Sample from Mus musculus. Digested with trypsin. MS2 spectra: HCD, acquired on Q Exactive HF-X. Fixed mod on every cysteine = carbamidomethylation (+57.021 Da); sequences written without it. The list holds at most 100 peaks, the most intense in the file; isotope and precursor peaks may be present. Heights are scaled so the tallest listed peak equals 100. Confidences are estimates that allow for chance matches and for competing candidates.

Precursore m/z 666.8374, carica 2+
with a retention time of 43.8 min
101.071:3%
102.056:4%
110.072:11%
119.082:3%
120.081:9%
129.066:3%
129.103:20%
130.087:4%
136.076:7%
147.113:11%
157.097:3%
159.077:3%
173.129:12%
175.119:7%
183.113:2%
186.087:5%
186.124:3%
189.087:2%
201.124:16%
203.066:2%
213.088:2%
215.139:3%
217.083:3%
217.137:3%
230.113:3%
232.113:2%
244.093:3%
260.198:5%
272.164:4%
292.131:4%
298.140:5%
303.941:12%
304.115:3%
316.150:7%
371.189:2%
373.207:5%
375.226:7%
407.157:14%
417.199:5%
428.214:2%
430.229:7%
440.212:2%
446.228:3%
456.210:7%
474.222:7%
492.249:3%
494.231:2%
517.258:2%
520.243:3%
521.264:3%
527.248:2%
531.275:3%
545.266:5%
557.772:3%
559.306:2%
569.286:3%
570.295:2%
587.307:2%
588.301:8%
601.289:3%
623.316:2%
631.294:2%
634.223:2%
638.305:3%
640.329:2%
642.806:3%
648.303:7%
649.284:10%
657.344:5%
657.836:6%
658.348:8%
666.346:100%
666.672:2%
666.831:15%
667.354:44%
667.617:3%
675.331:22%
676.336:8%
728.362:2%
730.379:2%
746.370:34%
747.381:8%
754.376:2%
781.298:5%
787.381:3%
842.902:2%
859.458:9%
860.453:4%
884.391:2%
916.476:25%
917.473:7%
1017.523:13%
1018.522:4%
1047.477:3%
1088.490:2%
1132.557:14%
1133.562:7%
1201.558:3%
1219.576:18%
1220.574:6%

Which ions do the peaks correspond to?
147.113 -> y1 +K, 373.207 -> y3 +PE, 430.229 -> y4 +G, 531.275 -> y5 +T, 588.301 -> y6 +G, 675.331 -> y7 +S, 746.370 -> y8 +A, 859.458 -> y9 +L, 916.476 -> y10 +G, 1017.523 -> y11 +T, 1132.557 -> y12 +D, 1219.576 -> y13 +S, 201.124 -> b2 +IS, 316.150 -> b3 +D, 417.199 -> b4 +T, 474.222 -> b5 +G, 587.307 -> b6 +L, 658.348 -> b7 +A, 129.103 -> y1-H2O, 130.087 -> y1-NH3, 728.362 -> y8-H2O, 557.772 -> y12-H2O^2, 1201.558 -> y13-H2O, 601.289 -> y13-H2O^2, 183.113 -> b2-H2O, 298.140 -> b3-H2O, 456.210 -> b5-H2O, 569.286 -> b6-H2O, 640.329 -> b7-H2O, 173.129 -> a2, 446.228 -> a5, 559.306 -> a6, 657.836 -> p-H2O^2, 159.077 -> int(TG), 189.087 -> int(DT-CO), 203.066 -> int(SD), 217.083 -> int(DT), 304.115 -> int(SDT), 102.056 -> E immonium, 570.295 -> b6-H2O 13C, 676.336 -> y7 13C, 917.473 -> y10 13C, 1018.522 -> y11 13C, 1133.562 -> y12 13C, 1220.574 -> y13 13C

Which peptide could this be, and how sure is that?
ISDTGLASGTGPEK
How sure: 99%

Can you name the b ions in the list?
b2, b3, b4, b5, b6 and b7.